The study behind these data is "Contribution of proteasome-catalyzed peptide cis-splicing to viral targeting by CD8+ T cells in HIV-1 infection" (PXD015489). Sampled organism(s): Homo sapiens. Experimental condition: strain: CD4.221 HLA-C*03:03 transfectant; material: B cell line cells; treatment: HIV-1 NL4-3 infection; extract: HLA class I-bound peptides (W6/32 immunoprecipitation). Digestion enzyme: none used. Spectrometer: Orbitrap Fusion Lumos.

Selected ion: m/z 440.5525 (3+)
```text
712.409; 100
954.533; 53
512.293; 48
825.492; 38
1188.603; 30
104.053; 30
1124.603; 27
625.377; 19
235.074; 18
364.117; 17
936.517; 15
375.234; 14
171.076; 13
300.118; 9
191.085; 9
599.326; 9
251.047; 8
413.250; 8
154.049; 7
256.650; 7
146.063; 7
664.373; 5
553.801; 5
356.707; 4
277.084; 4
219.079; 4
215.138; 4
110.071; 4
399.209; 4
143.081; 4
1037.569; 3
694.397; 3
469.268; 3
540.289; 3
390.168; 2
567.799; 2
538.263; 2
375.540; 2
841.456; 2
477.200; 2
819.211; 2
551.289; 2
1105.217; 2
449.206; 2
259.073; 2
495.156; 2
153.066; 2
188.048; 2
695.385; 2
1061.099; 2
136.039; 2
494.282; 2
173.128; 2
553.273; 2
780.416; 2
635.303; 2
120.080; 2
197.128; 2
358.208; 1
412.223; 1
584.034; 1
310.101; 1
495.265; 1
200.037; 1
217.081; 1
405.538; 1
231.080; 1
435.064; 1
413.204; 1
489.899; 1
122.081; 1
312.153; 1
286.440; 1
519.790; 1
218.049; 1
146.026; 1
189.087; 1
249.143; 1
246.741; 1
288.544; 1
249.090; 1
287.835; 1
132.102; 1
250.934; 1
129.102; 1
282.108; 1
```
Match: MSM(+15.99)EISIHRSL (medium); M(+15.99)SMEISIHRSL (very low)
Protein match: Serine/threonine-protein kinase PLK1 (PLK1, P53350) | Organism: Homo sapiens | Neutral mass: 1318.636 Da
Fragment ions for the first candidate: y1 = 132.102 | y3 = 375.234 | y4 = 512.293 | y4(2+) = 256.650 | y5 = 625.377 | y6 = 712.409 | y6(2+) = 356.707 | y7 = 825.492 | y7(2+) = 413.250 | y8 = 954.533 | y9(2+) = 551.289 | y10 = 1188.603 | b2 = 219.079 | b4 = 495.156 | y3-NH3 = 358.208 | y4-H2O = 494.282 | y4-NH3 = 495.265 | y6-H2O = 694.397 | y6-NH3 = 695.385 | y8-H2O = 936.517 | y9-CH4SO = 1037.569 | y10-CH4SO = 1124.603 | a2 = 191.085 | internal SM(+15.99) = 235.074 | internal M(+15.99)E-CO = 249.090 | internal M(+15.99)E-H2O = 259.073 | internal M(+15.99)E = 277.084 | internal SM(+15.99)E = 364.117 | internal M(+15.99)EI = 390.168 | internal SM(+15.99)EI = 477.200 | immonium M = 104.053 | immonium H = 110.071